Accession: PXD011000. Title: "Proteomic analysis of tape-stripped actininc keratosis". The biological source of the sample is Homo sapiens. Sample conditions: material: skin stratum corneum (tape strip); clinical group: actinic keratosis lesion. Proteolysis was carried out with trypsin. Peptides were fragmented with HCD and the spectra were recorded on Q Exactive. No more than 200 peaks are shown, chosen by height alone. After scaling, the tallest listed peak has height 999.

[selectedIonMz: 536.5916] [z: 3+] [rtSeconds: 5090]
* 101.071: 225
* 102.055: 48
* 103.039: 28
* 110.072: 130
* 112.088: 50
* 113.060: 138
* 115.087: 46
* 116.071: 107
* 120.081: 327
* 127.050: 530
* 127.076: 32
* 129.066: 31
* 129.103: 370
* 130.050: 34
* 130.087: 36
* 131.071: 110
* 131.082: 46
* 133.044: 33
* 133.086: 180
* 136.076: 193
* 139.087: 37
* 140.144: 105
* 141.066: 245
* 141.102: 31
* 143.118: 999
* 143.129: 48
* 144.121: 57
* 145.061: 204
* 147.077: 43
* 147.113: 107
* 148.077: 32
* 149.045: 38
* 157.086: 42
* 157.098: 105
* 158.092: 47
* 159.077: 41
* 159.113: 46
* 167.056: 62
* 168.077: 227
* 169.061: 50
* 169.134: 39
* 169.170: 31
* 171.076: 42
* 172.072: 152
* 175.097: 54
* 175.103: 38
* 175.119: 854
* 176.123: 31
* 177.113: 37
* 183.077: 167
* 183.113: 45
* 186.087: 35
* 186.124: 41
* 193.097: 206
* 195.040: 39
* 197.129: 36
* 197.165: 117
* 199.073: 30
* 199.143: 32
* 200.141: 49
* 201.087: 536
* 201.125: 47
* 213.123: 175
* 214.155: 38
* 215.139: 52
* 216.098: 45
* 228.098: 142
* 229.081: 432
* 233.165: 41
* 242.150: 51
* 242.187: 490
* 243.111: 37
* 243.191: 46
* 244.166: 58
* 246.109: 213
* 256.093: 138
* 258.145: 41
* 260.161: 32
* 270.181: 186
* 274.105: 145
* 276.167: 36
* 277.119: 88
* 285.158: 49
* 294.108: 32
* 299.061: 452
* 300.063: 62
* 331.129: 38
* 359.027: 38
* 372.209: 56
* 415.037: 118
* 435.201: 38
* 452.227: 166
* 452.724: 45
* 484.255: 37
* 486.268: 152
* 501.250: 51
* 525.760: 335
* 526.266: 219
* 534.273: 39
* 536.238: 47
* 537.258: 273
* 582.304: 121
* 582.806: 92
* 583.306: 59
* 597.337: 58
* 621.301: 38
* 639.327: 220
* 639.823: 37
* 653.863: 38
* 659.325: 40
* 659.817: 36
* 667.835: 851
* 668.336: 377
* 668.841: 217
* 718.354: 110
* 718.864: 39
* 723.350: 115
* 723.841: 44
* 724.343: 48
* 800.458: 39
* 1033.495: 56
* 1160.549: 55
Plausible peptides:
* [+57.0215]-DTGNLFC[+57.0215]TRPVDR	60%
* D[+57.0215]TGNLFC[+57.0215]TRPVDR	25%
Same sequence; the site is what is uncertain.
Taxon: Homo sapiens
Peak annotations, assuming the first:
- y1 +R, 175.119
- y4 +PVD, 486.268
- y6²⁺ +TR, 372.209
- y7²⁺ +C[+57.0215], 452.227
- y8²⁺ +F, 525.760
- y9²⁺ +L, 582.304
- y10²⁺ +N, 639.327
- y11²⁺ +G, 667.835
- y12²⁺ +T, 718.354
- b2 +[+57.0215]-DT, 274.105
- b3 +G, 331.129
- b11²⁺, 659.817
- y1-NH3, 158.092
- y8-NH3, 1033.495
- y11-NH3²⁺, 659.325
- b2-H2O, 256.093
- a1, 145.061
- a2, 246.109
- int(GNL), 285.158
- immonium R-NH3, 112.088
- immonium F, 120.081
- immonium C(cam), 133.044
- y1 M+1, 176.123
- y7²⁺ M+1, 452.724
- y8²⁺ M+1, 526.266
- y9²⁺ M+1, 582.806
- y9²⁺ M+2, 583.306
- y10²⁺ M+1, 639.823
- y11²⁺ M+1, 668.336
- y11²⁺ M+2, 668.841